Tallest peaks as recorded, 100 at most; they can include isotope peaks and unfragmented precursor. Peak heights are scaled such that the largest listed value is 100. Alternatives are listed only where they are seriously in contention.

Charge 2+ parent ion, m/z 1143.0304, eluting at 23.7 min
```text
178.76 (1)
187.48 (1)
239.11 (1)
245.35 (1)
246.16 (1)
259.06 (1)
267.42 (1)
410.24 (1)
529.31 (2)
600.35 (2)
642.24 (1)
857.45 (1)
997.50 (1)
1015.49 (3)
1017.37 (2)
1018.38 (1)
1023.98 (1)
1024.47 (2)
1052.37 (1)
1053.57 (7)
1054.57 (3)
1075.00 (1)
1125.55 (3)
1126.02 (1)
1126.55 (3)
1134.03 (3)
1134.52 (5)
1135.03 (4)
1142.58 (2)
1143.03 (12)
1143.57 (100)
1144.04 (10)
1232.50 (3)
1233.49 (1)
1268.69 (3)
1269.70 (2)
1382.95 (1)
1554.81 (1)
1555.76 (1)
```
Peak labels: y2 (246.16), y5 (529.31), y6 (600.35), y8 (857.45), y10 (1053.57), y12 (1268.69), y20++ (1023.98), b2 (239.11), b10 (1017.37), b12 (1232.50), precursor-H2O++ (1134.03), precursor-NH3++ (1134.52), precursor++ (1143.03), b10 M+1 (1018.38), y20++ M+1 (1024.47), y10 M+1 (1054.57), precursor-NH3++ M+1 (1135.03), b12 M+1 (1233.49), y12 M+1 (1269.70)
First choice: HTSC(cam)SSAGNDSKPVQEAPSVAR
ID confidence: 90%
Precursor mass error: -1.7 ppm
Matched intensity: 30%
Bonds covered: 7 of 21
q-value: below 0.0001
Taxon: Homo sapiens
Measured neutral mass: 2284.046 Da

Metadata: The origin of the sample is Homo sapiens. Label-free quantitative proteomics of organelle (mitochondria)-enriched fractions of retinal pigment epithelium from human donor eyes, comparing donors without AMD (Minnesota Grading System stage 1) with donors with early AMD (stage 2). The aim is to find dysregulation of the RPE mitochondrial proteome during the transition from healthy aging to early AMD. Experimental condition: material: retinal pigment epithelium, organelle-enriched fraction; clinical group: early AMD (Minnesota Grading System stage 2). The digestion used trypsin. The data come from Orbitrap Fusion Lumos.